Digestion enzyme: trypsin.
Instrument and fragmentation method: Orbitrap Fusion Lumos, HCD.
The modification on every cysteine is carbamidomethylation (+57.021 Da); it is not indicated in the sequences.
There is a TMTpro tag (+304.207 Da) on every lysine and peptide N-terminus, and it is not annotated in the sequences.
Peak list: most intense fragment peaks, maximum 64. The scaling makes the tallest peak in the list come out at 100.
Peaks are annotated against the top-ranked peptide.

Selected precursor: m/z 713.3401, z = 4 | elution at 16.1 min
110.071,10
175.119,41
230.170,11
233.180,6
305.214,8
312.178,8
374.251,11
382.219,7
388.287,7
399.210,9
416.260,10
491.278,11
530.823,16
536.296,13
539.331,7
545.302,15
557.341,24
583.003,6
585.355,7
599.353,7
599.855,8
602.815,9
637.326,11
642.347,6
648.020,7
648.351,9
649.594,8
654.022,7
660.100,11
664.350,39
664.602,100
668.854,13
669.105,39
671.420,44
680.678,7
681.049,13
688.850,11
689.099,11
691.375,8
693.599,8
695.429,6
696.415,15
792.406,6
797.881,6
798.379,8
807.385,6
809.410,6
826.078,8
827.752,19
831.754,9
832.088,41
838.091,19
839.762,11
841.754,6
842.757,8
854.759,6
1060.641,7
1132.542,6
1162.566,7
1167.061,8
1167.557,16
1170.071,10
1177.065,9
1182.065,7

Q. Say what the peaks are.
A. y1 +R 175.119; y2 +H 312.178; y3 +S 399.210; y4++ +K 416.260; y6++ +EE 545.302; y7++ +D 602.815; b2 +GE 491.278; b4 +KH 1060.641; b4++ 530.823; b5++ +H 599.353; y6-H2O++ 536.296; y8-H3PO4++ 637.326; b7-H3PO4++ 691.375; precursor-H3PO4++++ 688.850; imm(H) 110.071; whole tag 305.214; b5++ iso1 599.855; precursor-H3PO4++++ iso1 689.099

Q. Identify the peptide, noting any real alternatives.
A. GEKHHS[Phospho]DS[Phospho]DEEKSHR
Posterior probability: 98%

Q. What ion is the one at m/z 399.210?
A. The m/z 399.210 peak is y3, meaning the last 3 residues (SHR), charge 1+.

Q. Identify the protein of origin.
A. Zinc finger CCCH domain-containing protein 4 (ZC3H4, Q9UPT8), residues 87 to 101.